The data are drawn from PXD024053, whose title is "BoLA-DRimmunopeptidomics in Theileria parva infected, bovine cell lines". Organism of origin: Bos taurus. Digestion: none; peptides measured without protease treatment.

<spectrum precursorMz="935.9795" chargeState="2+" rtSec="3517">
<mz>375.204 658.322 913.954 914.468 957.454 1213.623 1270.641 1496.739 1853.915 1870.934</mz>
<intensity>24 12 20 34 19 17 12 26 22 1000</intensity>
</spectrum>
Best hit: TPMLMRALPMAGPEPMK
Match probability: 90%
Competing matches: none in contention
Precursor mass error: +5.7 ppm
Intensity explained: 94%
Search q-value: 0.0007
Residues the ladder does not order: T1-L8, P9-A11, P13-E14, P15-K17
Labelled peaks:
375.204: y3 +PMK
658.322: y6 +GPE
957.454: y9 +PMA
1213.623: b11
1270.641: b12 +G
1496.739: b14 +PE
1870.934: precursor